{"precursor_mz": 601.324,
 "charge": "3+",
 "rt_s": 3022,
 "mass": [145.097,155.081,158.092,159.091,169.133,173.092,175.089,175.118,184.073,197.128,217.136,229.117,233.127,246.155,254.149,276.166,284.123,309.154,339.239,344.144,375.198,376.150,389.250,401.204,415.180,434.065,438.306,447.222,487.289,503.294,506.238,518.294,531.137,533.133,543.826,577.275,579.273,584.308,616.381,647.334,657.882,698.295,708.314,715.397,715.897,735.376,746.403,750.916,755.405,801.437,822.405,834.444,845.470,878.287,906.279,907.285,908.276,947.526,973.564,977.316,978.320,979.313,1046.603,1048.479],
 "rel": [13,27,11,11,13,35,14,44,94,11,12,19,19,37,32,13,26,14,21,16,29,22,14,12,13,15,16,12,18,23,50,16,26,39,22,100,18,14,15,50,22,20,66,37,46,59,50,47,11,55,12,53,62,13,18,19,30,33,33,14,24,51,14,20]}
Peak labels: y7 at 845.47, y14++ at 801.44, y6 at 746.40, y5 at 647.33, y13++ at 750.92, y12++ isotope at 715.90, y1 at 175.12, y12++ at 715.40, a2 at 173.09, y8 at 973.56, b3-H2O at 284.12, y11++ at 657.88, y9++ at 543.83, b7-H2O at 698.30, y8++ at 487.29, y4 at 518.29, DDL internal at 344.14, y3 at 389.25, y2 at 276.17, ADDL internal at 415.18, y1-NH3 at 158.09
Best hit: EATADDLIKVVEELTR (99%)
Modifications: none | Share of listed intensity explained: 36% | Bonds covered: 13 of 15 | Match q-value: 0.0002 | Protein: DNA damage-binding protein 1 (DDB1, Q16531) | Residues: 1123-1138 | Organism: Homo sapiens | Precursor neutral mass: 1800.950 Da

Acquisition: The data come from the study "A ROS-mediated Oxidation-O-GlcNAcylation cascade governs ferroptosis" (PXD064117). Sample species: Homo sapiens. FOXK2 immunoprecipitates digested by S-Trap with trypsin/LysC; OGT gel bands in-gel trypsin digested, C8 ZipTip cleanup. nanoAcquity UPLC C18 nanoLC on Orbitrap Fusion Lumos; HCD-product-dependent EThcD for FOXK2, HCD for OGT. Proteins were proteolysed with trypsin. Instrument: Orbitrap Fusion Lumos; fragmentation: HCD.